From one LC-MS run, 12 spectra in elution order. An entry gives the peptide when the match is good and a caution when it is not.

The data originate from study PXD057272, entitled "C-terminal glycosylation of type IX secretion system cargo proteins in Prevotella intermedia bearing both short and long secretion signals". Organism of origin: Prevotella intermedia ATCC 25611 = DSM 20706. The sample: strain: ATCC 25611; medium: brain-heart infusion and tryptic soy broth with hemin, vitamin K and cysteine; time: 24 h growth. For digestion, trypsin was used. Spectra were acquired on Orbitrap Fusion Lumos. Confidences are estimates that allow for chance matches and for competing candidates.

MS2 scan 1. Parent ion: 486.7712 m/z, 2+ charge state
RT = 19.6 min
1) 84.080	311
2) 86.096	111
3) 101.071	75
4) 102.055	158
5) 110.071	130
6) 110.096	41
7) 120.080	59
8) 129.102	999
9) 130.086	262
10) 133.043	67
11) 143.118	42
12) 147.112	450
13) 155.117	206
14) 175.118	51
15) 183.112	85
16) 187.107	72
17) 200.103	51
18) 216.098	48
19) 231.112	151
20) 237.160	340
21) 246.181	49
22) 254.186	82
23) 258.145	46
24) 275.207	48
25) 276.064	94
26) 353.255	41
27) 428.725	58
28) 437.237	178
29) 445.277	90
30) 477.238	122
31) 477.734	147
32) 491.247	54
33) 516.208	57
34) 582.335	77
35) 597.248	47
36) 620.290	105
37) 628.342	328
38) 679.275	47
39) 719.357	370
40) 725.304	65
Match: [Delta:H(2)C(2)]-VKVENTEK (confidence 0.85)
Fragment annotation:
mz,ion
129.102,y1-H2O+
147.112,y1+
719.357,y6+
237.160,b2-NH3+
84.080,imm K-NH3
130.086,y1-NH3+
102.055,imm E
620.290,y5+
254.186,b2+
491.247,y4+
258.145,y2-H2O+
353.255,b3+

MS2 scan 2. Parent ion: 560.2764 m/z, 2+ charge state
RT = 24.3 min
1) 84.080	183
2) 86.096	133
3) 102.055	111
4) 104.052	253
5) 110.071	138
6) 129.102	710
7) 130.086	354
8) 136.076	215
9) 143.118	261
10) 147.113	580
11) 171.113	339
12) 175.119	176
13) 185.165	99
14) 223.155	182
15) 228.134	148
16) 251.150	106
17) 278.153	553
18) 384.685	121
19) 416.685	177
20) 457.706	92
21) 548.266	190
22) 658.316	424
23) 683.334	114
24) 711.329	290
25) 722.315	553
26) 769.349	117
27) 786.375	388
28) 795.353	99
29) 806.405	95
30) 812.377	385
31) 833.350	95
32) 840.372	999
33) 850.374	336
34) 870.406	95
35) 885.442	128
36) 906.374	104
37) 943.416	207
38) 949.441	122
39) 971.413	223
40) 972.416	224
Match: GLVQGM[Oxidation]EE[Methyl]AR (confidence 0.20); or GLVQGM[Oxidation]E[Methyl]EAR (confidence 0.20)
Too few site-determining ions to place the modification firmly.
Fragment annotation (best match):
mz,ion
722.315,y6+
658.316,y6-CH4SO+
786.375,y7-CH4SO+
171.113,b2+
850.374,y7+
143.118,a2+
104.052,imm M
416.685,y7-H2O++
175.119,y1+
86.096,imm L/I
885.442,y8-CH4SO+
949.441,y8+
102.055,imm E
833.350,y7-NH3+

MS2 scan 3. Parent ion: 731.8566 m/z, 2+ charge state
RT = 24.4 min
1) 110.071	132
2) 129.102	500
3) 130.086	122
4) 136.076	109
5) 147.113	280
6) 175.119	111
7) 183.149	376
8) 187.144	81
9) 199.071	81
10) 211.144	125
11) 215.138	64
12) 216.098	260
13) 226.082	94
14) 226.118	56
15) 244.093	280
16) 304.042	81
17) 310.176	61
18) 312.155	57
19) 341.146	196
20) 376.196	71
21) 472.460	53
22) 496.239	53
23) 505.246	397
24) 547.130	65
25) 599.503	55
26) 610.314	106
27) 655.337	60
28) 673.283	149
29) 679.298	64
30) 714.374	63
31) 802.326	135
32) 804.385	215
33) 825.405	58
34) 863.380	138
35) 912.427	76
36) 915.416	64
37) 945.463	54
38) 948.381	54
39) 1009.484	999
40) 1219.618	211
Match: NEPIPSKEDE[Methyl]YK (confidence 0.40); or NEPIPSKE[Methyl]DEYK (confidence 0.40); or NEPIPSKED[Methyl]EYK (confidence 0.10)
Too few site-determining ions to place the modification firmly.
Fragment annotation (best match):
mz,ion
1009.484,y8+
129.102,y1-H2O+
505.246,y8++
183.149,PI-CO internal
147.113,y1+
244.093,b2+
216.098,a2+
1219.618,y10+
341.146,b3+
211.144,PI internal
130.086,y1-NH3+
136.076,imm Y
610.314,y10++
226.082,b2-H2O+
912.427,y7+
679.298,y5-H2O+
310.176,y2+
825.405,y6+
496.239,y8-H2O++

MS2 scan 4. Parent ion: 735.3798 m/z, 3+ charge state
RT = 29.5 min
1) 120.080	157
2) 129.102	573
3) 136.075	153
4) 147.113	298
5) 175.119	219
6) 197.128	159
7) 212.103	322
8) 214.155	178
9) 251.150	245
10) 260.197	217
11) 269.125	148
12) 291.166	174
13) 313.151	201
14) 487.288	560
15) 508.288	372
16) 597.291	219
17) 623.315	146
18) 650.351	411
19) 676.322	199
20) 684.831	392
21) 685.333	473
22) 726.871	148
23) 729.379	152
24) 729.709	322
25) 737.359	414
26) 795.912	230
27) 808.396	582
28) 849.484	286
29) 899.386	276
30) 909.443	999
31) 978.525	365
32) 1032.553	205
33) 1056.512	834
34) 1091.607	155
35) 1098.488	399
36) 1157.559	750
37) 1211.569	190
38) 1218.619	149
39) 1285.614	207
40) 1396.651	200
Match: QLKEDPW[Oxidation]EAIEAKYPVGSK (confidence 0.35)
Fragment annotation:
mz,ion
129.102,y1-H2O+
487.288,y5+
650.351,y6+
978.525,y9+
729.709,prec-NH3+++
147.113,y1+
849.484,y8+
795.912,y14++
597.291,b5-NH3+
214.155,a2+
291.166,y3+
1091.607,y10+
136.075,imm Y
729.379,prec-H2O+++

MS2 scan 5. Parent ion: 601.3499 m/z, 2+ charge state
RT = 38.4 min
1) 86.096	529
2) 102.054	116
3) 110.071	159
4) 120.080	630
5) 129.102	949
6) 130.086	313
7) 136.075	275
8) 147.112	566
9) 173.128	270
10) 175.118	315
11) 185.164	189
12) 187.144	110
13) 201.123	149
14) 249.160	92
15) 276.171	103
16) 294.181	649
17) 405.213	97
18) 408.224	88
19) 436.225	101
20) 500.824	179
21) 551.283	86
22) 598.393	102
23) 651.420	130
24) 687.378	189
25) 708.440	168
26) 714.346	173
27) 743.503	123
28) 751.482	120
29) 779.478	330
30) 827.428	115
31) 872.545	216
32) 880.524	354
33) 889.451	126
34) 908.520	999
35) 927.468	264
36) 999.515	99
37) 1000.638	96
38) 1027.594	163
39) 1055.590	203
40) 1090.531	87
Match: [Delta:H(2)C(2)]-IREIIGAEFK (confidence 0.70)
Fragment annotation:
mz,ion
908.520,b8+
129.102,y1-H2O+
294.181,y2+
120.080,imm F
147.112,y1+
86.096,imm L/I
880.524,a8+
779.478,b7+
130.086,y1-NH3+
1055.590,b9+
708.440,b6+
1027.594,a9+
651.420,b5+
751.482,a7+
102.054,imm E
276.171,y2-H2O+
405.213,y3-H2O+
408.224,b3-NH3+
551.283,y5+

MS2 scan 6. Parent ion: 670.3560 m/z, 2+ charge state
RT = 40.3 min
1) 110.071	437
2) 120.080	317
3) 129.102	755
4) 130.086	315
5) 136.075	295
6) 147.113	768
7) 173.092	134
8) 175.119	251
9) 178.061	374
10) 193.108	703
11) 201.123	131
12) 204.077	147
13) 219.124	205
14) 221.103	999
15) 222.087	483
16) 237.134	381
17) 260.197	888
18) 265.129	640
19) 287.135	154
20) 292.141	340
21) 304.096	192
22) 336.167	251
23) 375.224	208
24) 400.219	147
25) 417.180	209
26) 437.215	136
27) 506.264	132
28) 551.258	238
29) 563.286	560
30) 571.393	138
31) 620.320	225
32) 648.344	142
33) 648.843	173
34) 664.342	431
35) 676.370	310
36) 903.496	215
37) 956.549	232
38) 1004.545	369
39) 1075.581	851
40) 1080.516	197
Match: [Delta:H(2)C(2)]-THATNILGMDIK (confidence 0.85)
Fragment annotation:
mz,ion
260.197,y2+
1075.581,y10+
147.113,y1+
129.102,y1-H2O+
265.129,b2+
563.286,y5+
110.071,imm H
664.342,b6+
237.134,a2+
1004.545,y9+
130.086,y1-NH3+
676.370,y6+
336.167,b3+
551.258,b5+
903.496,y8+
417.180,LGMD internal
375.224,y3+
1080.516,b10+
304.096,GMD internal
287.135,ATN internal
400.219,ATNI internal
437.215,b4+
173.092,AT internal
506.264,y4+

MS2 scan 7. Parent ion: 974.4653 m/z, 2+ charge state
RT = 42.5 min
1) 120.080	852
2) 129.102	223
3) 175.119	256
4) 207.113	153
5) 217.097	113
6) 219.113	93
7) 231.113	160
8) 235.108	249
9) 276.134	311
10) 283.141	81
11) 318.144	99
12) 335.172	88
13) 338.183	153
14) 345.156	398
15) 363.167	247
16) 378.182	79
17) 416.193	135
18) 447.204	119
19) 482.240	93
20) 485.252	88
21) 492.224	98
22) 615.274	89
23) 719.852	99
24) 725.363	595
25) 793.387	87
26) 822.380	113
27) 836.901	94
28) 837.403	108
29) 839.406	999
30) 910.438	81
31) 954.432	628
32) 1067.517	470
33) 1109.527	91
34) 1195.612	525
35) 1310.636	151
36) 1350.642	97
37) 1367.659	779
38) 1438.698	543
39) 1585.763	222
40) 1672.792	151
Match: GAFSFAGDKIDNPE[Methyl]FYR (confidence 0.85)
Fragment annotation:
mz,ion
839.406,y6+
120.080,imm F
1367.659,y11+
954.432,y7+
725.363,y5+
1438.698,y12+
1195.612,y9+
1067.517,y8+
345.156,b4-H2O+
276.134,b3+
175.119,y1+
235.108,FS internal
363.167,b4+
1585.763,y13+
207.113,FS-CO internal
338.183,y2+
1310.636,y10+
1672.792,y14+
217.097,FS-H2O internal
822.380,y6-NH3+
837.403,y14++ isotope
719.852,y12++
492.224,b5-H2O+
1350.642,y11-NH3+
836.901,y14++
219.113,AF internal
1109.527,b11+
335.172,a4+
485.252,y3+
793.387,y13++
910.438,y15++

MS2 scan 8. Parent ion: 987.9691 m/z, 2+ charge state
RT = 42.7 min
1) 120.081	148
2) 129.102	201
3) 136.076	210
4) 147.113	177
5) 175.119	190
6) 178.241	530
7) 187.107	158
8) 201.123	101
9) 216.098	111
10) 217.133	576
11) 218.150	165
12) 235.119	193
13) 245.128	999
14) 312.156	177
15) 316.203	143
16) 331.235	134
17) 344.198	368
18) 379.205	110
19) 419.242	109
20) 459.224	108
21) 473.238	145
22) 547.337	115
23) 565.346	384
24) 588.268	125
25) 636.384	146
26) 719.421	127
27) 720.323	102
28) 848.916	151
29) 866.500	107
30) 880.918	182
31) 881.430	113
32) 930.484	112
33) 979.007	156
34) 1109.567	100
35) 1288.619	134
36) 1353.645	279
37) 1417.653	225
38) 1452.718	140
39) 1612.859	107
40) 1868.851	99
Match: DVPFVEN[Deamidated]DQFM[Oxidation]APHIAK (confidence 0.60); or DVPFVENDQ[Deamidated]FM[Oxidation]APHIAK (confidence 0.40)
Too few site-determining ions to place the modification firmly.
Fragment annotation (best match):
mz,ion
565.346,y5+
344.198,VPF internal
1353.645,y12-CH4SO+
1417.653,y12+
129.102,y1-H2O+
880.918,y15++
312.156,b3+
147.113,y1+
218.150,y2+
187.107,a2+
848.916,y15-CH4SO++
120.081,imm F
636.384,y6+
473.238,PFVE internal
1452.718,y13-CH4SO+
1288.619,y11+
331.235,y3+
719.421,y7-CH4SO+
588.268,PFVEN[Deamidated] internal
930.484,y8+
419.242,APHI internal
459.224,b4+
201.123,y2-NH3+

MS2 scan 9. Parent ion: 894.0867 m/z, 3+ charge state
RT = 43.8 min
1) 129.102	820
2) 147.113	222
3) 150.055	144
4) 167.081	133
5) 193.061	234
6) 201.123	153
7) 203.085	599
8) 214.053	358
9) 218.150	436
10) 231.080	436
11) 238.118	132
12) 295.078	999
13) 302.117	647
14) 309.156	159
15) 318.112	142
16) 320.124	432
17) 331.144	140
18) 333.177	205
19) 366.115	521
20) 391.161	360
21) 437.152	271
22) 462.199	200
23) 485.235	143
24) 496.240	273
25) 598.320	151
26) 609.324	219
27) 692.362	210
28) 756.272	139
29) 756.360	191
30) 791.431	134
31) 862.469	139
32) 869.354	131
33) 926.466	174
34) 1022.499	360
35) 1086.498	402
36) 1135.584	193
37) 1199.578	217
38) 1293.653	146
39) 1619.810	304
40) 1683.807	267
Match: M[Dioxidation]MAAGFDIKPTQSAIC[Carbamidomethyl]AVM[Oxidation]LYDAK (confidence 0.65); or MM[Dioxidation]AAGFDIKPTQSAIC[Carbamidomethyl]AVM[Oxidation]LYDAK (confidence 0.20)
Too few site-determining ions to place the modification firmly.
Fragment annotation (best match):
mz,ion
295.078,b2+
129.102,y1-H2O+
203.085,MA internal
366.115,b3+
218.150,y2+
320.124,GFD internal
1086.498,y9+
391.161,AGFD internal
1022.499,y9-CH4SO+
1619.810,y15-CH4SO+
496.240,y4+
437.152,b4+
1683.807,y15+
147.113,y1+
609.324,y5+
1199.578,y10+
692.362,y6-CH4SO+
333.177,y3+
1135.584,y10-CH4SO+
756.360,y6+
926.466,y8+
201.123,y2-NH3+
598.320,PTQSAI internal
1293.653,y12-CH4SO+
485.235,PTQSA internal
331.144,C[Carbamidomethyl]AV internal
862.469,y8-CH4SO+
756.272,b7+
791.431,y7-CH4SO+
869.354,b8+

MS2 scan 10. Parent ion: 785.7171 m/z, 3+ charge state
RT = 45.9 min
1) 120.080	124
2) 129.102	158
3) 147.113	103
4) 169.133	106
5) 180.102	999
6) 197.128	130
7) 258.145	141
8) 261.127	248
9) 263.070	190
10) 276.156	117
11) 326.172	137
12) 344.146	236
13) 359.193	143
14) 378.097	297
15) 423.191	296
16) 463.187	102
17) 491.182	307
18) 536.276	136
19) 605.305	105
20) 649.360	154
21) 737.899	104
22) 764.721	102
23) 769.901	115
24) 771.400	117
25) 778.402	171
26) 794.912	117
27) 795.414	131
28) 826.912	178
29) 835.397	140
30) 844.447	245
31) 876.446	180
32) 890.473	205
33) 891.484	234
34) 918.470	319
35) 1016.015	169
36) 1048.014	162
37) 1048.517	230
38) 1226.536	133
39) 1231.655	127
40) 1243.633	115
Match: IMDDIVDLEM[Dioxidation]EKIELIM[Oxidation]EK (confidence 0.30); or IM[Oxidation]DDIVDLEM[Dioxidation]EKIELIMEK (confidence 0.05)
Too few site-determining ions to place the modification firmly.
Fragment annotation (best match):
mz,ion
423.191,y3+
891.484,y7+
778.402,y6+
129.102,y1-H2O+
649.360,y5+
359.193,y3-CH4SO+
258.145,y2-H2O+
536.276,y4+
276.156,y2+
147.113,y1+

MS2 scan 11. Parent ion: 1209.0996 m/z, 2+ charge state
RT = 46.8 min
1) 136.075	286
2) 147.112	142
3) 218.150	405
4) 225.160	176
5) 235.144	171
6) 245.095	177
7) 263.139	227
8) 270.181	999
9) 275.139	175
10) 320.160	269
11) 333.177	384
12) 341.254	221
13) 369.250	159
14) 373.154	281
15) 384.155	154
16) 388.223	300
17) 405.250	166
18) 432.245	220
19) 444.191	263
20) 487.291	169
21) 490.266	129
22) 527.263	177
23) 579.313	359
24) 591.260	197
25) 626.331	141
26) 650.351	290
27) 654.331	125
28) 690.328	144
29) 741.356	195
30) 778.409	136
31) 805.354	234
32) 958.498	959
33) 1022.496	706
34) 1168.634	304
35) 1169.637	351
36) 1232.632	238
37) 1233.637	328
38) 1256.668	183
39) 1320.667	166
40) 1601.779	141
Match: VGIVYGYANC[Carbamidomethyl]SPLPM[Oxidation]QAFVDAK isolated at M+1 (confidence 0.90)
Fragment annotation:
mz,ion
270.181,b3+
958.498,y9-CH4SO+
1022.496,y9+
218.150,y2+
333.177,y3+
579.313,y5+
1169.637,y11-CH4SO+ isotope
1233.637,y11+ isotope
1168.634,y11-CH4SO+
650.351,y6+
136.075,imm Y
373.154,PM[Oxidation]Q internal
320.160,VYG internal
444.191,PM[Oxidation]QA internal
1232.632,y11+
341.254,a4+
432.245,y4+
591.260,PM[Oxidation]QAF internal
369.250,b4+
384.155,YGY internal
690.328,PM[Oxidation]QAFV internal
147.112,y1+
778.409,y7+
654.331,PLPM[Oxidation]QA internal

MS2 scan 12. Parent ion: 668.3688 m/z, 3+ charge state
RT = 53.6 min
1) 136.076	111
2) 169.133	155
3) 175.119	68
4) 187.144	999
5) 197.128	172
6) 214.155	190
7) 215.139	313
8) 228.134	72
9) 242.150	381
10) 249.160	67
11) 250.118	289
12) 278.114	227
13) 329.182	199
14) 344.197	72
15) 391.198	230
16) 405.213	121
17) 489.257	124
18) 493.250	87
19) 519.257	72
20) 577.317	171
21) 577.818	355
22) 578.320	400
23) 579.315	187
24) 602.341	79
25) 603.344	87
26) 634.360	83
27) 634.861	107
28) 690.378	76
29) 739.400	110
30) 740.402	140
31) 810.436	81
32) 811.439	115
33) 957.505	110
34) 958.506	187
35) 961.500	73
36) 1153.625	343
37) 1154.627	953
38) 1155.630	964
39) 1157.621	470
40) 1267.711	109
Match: no peptide assigned